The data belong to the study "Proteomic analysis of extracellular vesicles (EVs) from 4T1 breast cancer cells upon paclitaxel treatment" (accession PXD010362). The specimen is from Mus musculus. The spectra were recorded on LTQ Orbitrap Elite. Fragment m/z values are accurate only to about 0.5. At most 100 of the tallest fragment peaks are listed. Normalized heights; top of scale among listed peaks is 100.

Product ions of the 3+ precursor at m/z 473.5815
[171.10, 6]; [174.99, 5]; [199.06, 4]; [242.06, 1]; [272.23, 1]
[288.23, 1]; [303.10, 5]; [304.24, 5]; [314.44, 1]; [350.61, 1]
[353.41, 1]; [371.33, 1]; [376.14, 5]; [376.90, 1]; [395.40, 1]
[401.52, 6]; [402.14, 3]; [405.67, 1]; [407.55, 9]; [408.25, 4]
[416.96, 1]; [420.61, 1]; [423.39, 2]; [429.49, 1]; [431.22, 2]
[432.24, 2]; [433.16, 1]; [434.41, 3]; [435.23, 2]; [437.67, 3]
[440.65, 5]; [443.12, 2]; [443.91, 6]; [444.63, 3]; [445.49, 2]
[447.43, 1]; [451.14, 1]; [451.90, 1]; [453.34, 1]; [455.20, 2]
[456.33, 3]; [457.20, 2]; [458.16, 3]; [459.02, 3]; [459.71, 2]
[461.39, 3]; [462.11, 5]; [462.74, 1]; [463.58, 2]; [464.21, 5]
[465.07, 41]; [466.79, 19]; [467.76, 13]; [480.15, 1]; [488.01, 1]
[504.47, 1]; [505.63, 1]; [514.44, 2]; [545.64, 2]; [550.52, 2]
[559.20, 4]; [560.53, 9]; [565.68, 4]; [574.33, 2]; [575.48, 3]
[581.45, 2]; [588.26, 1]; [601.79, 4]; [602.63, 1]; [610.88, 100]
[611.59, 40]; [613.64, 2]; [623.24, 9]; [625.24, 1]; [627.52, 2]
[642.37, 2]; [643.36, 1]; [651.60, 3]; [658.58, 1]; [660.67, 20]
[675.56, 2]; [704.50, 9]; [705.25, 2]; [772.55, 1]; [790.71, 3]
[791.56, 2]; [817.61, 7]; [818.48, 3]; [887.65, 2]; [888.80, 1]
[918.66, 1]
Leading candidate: VVTC(cam)AHRYEKR
P(correct): 99%
Other contenders: none
Mods: carbamidomethylation on C4
Theoretical neutral mass: 1417.7249 Da
Share of listed intensity explained: 38%
Bonds covered: 7 of 10
Taxon: Mus musculus
Measured neutral mass: 1417.723 Da
Order taken from the database: C4-A5, R7-E9
Ion assignments: 174.99 [y1+]; 303.10 [y2+]; 376.14 [y5++]; 444.63 [y6++]; 560.53 [y8++]; 610.88 [y9++]; 407.55 [y9+++]; 660.67 [y10++]; 199.06 [b2+]; 623.24 [b10++]; 171.10 [a2+]